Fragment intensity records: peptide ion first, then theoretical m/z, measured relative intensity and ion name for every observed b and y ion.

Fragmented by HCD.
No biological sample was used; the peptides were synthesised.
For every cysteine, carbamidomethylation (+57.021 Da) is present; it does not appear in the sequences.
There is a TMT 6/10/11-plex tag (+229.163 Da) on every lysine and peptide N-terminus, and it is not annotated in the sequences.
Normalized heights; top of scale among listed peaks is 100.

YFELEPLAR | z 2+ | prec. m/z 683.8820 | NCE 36
175.119	49	y1
246.156	5	y2
393.234	30	b1
456.293	81	y4
540.302	12	b2
585.336	4	y5
669.345	49	b3
698.420	23	y6
782.429	41	b4
827.462	11	y7
911.471	100	b5
974.531	39	y8
1008.524	7	b6
1121.608	11	b7
1192.645	12	b8

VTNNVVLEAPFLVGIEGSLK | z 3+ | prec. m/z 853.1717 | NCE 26
376.276	59	y1
489.360	19	y2
516.319	5	y8++
576.392	24	y3
633.413	79	y4
694.921	25	y11++
730.440	5	y12++
757.441	18	b5
762.456	56	y5
856.509	29	b6
875.540	19	y6
932.561	77	y7
969.593	15	b7
1031.630	19	y8
1098.636	28	b8
1169.673	100	b9
1291.782	6	y10
1388.835	24	y11
1413.794	5	b11
1526.878	7	b12

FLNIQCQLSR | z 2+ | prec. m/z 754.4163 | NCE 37
175.119	62	y1
262.151	12	y2
375.235	8	y3
377.239	73	b1
490.323	43	b2
503.294	16	y4
604.366	100	b3
663.324	14	y5
717.450	48	b4
791.383	24	y6
845.508	44	b5
904.467	23	y7
1005.539	17	b6
1018.510	45	y8
1131.594	58	y9
1133.598	21	b7
1246.682	5	b8

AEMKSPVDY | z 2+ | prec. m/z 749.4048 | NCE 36
182.081	1	y1
297.108	1	y2
301.207	11	b1
430.250	21	b2
459.778	13	b4++
493.229	5	y4
503.294	27	b5++
551.820	3	b6++
561.290	11	b3
580.261	2	y5
601.354	28	b7++
658.868	100	b8++
918.548	6	b4
937.519	6	y6
1005.580	5	b5
1068.560	8	y7
1197.602	7	y8